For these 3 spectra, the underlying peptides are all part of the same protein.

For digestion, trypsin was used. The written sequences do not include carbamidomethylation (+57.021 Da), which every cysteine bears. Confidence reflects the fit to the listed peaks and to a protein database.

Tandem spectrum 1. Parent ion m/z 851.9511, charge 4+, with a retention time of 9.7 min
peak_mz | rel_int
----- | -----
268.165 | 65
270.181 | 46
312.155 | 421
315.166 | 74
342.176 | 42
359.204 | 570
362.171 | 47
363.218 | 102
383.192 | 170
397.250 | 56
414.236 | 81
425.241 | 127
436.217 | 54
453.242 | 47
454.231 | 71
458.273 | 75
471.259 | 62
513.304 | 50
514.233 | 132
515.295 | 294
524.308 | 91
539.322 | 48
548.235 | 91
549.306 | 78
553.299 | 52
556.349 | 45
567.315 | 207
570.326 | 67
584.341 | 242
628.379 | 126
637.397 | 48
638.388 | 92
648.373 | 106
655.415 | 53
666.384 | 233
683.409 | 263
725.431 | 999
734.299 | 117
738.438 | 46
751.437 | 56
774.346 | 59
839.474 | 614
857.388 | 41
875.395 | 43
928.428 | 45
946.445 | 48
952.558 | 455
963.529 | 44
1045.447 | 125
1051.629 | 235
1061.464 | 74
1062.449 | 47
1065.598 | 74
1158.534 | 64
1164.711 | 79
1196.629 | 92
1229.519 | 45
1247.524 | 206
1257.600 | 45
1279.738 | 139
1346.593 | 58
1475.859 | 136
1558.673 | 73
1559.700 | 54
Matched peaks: 359.204 (y3); 458.273 (y4); 515.295 (y5); 628.379 (y6); 725.431 (y7); 363.218 (y7²⁺); 839.474 (y8); 952.558 (y9); 1051.629 (y10); 1164.711 (y11); 1279.738 (y12); 1475.859 (y14); 738.438 (y14²⁺); 270.181 (b3); 471.259 (b5); 584.341 (b6); 683.409 (b7); 1065.598 (b11); 1196.629 (b12); 342.176 (y3-NH3); 453.242 (b5-H2O); 454.231 (b5-NH3); 567.315 (b6-NH3); 666.384 (b7-NH3); 556.349 (a6); 655.415 (a7); 268.165 (int(PVA)); 312.155 (int(PVD)); 315.166 (int(SNI)); 362.171 (int(PYT)); 383.192 (int(PVAD)); 414.236 (int(IVSN)); 425.241 (int(PVDI)); 514.233 (int(PVADM)); 524.308 (int(PVDIV)); 548.235 (int(PYTAD)); 637.397 (int(PVDIVL))
Sequences that fit:
1) GIVSNIVPVADMPYTADGEPVDIVLNPLGVPSR | high, 99%

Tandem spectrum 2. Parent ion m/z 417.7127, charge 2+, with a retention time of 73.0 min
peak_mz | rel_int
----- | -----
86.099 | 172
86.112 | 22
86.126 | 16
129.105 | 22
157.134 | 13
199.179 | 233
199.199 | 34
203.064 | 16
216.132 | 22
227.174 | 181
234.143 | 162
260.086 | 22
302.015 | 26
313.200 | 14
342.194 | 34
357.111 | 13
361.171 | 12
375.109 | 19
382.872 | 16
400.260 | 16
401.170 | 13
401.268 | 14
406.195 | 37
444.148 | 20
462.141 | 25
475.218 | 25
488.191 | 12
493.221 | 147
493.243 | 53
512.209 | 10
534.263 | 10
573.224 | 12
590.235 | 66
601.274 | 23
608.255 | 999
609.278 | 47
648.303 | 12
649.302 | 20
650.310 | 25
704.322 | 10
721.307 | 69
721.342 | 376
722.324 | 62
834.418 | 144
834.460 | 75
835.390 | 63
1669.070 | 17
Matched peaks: 234.143 (y2); 406.195 (y4); 493.221 (y5); 608.255 (y6); 721.342 (y7); 361.171 (y7²⁺); 227.174 (b2); 601.274 (b6); 216.132 (y2-H2O); 475.218 (y5-H2O); 590.235 (y6-H2O); 704.322 (y7-NH3); 199.179 (a2); 834.418 (parent); 203.064 (int(DS)); 260.086 (int(DSG)); 86.099 (imm. L/I)
Sequences that fit:
1) ILDSGDSK | high, 99%

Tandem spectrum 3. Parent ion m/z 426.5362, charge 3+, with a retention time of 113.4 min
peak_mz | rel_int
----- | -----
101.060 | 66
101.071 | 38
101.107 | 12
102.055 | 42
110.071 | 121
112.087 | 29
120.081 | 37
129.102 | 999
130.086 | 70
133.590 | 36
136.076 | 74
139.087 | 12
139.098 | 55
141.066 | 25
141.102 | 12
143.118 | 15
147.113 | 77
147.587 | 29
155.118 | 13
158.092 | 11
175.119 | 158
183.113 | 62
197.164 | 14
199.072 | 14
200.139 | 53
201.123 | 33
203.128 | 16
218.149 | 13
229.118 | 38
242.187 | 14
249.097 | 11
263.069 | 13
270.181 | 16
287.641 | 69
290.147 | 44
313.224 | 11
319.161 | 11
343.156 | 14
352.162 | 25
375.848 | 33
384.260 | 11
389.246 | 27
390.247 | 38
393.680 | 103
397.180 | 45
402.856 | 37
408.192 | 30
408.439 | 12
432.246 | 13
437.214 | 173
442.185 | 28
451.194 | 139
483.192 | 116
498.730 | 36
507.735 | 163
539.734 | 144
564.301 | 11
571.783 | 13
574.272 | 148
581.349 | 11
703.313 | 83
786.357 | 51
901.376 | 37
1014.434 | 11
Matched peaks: 175.119 (y1); 290.147 (y2); 437.214 (y3); 574.272 (y4); 287.641 (y4²⁺); 703.313 (y5); 352.162 (y5²⁺); 483.192 (y7²⁺); 539.734 (y8²⁺); 402.856 (y9³⁺); 200.139 (b2); 313.224 (b3); 158.092 (y1-NH3); 343.156 (y5-H2O²⁺); 786.357 (y6-CH4SO); 901.376 (y7-CH4SO); 451.194 (y7-CH4SO²⁺); 507.735 (y8-CH4SO²⁺); 183.113 (b2-NH3); 101.107 (imm. K); 102.055 (imm. E); 110.071 (imm. H); 112.087 (imm. R-NH3); 120.081 (imm. F)
Sequences that fit:
1) AKLDM[Oxidation]EHFDR | high, 99%

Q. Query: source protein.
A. Bifunctional DNA-directed RNA polymerase subunit beta-beta' (rpoBC, O25806, Helicobacter pylori).